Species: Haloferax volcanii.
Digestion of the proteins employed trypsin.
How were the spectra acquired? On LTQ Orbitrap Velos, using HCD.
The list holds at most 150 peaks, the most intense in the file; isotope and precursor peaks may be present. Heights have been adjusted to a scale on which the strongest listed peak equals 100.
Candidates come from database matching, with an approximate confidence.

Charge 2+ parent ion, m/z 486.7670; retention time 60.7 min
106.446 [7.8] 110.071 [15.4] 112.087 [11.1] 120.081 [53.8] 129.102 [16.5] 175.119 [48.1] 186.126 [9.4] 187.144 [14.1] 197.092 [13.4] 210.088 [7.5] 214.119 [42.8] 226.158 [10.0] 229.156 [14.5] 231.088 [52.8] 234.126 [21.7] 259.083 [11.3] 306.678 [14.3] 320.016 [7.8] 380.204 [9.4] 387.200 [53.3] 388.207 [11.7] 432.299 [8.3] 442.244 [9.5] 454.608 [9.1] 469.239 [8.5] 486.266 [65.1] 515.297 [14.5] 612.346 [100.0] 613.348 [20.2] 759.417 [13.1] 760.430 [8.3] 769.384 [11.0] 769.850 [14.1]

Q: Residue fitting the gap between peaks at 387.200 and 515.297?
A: Spacing 128.097 -> lysine (K), residue mass 128.095.

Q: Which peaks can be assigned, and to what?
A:
* 175.119 = y1
* 387.200 = y3
* 515.297 = y4
* 612.346 = y5
* 306.678 = y5^2+
* 759.417 = y6
* 214.119 = b2
* 197.092 = b2-17
* 186.126 = a2
* 112.087 = immonium R-17
* 120.081 = immonium F
* 388.207 = y3 isotope
* 613.348 = y5 isotope

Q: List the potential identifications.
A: VNFPKPDR (confidence 99%)

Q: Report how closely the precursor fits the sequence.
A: Calculated m/z 486.7667 implies an error of +0.6 ppm.

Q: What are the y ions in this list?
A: y1, y3, y4, y5 and y6.

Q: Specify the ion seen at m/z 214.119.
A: Assignment for m/z 214.119: b2, i.e. the first 2 residues (VN), charge 1+.

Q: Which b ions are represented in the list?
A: b2.